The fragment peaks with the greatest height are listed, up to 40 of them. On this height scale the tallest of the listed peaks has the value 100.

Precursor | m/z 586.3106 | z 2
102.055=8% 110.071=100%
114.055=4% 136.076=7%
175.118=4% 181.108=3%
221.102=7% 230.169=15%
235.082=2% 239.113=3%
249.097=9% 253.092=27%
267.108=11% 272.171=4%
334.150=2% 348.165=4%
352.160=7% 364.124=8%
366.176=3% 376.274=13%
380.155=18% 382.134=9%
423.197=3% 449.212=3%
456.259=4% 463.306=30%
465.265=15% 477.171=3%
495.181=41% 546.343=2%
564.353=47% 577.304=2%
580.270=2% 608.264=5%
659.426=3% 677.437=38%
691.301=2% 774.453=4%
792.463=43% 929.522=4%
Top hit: [Acetyl]-AEHDLTSK[TMT6plex] - near certain, 99%
Mods: acetylation on the N-terminus and a TMT 6/10/11-plex tag on K8
Elemental formula: C47[13C]4H83N12[15N]O18
Calculated monoisotopic mass: 1170.6084 Da
Intensity explained: 92%
Backbone bonds with an ion: 7 of 7
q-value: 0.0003
Neutral mass: 1170.607 Da
Residues whose order the peaks leave open: none
Explained peaks: 110.07: immonium H, 564.35: y_3, 792.46: y_5, 495.18: b_4, 677.44: y_4, 463.31: y_2, 253.09: internal-HD, 380.16: b_3, 230.17: whole tag, 465.27: y_6++, 376.27: y_1, 267.11: internal-EH, 249.10: internal-EH-H2O, 382.13: internal-EHD, 102.06: immonium E, 364.12: internal-EHD-H2O, 352.16: a_3, 608.26: b_5, 456.26: y_6-H2O++, 774.45: y_5-H2O, 929.52: y_6, 114.06: b_1, 477.17: b_4-H2O, 366.18: internal-HDL, 239.11: internal-EH-CO, 659.43: y_4-H2O, 691.30: b_6-H2O, 577.30: p-H2O++, 580.27: a_5, 546.34: y_3-H2O

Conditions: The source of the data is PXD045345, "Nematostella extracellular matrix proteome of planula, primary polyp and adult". The sample material stems from Nematostella vectensis. Conditions of this sample: material: decellularized mesoglea (extracellular matrix). Proteolysis: trypsin. Data acquired on Q Exactive.